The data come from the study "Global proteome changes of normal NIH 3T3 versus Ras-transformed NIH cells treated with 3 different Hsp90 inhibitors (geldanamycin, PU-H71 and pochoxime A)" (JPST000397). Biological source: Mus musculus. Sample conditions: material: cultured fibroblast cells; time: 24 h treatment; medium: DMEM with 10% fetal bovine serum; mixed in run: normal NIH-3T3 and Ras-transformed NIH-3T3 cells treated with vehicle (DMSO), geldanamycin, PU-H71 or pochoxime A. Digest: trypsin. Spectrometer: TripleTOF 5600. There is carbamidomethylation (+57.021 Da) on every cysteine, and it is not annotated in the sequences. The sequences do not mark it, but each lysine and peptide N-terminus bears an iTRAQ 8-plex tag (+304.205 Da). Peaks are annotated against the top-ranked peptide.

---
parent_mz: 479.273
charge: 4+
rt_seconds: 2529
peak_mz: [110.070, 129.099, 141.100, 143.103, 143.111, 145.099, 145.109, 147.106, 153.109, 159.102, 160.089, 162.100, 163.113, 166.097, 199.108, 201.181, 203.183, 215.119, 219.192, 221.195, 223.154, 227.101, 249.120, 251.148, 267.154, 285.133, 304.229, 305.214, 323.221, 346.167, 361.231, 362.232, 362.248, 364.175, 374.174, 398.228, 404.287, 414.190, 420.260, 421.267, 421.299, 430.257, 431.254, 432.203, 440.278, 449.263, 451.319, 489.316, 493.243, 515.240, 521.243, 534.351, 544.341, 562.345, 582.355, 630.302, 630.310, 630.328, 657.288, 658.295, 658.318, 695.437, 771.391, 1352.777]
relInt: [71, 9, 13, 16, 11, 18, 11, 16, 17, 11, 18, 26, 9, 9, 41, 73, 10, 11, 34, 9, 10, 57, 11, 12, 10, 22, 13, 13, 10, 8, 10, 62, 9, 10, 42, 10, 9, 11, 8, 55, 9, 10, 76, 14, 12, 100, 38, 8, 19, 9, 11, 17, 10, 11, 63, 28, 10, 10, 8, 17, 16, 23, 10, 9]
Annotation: H immonium = 110.07 | b1 = 362.23 | a2 = 421.27 | b2-H2O = 431.25 | int. FFH = 432.20 | b2 = 449.26 | y1 = 451.32 | a3 = 534.35 | b3-H2O = 544.34 | b3 = 562.35 | y2 = 582.36 | int. PEFFH = 658.30 | y3 = 695.44
Proposed peptide: GSIPEFFHIMK [secure]
Modifications: only the fixed ones; Intensity explained: 41%; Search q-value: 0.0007; From protein: L-aminoadipate-semialdehyde dehydrogenase-phosphopantetheinyl transferase (Aasdhppt, Q9CQF6); Residues: 139-149; Measured neutral mass: 1913.063 Da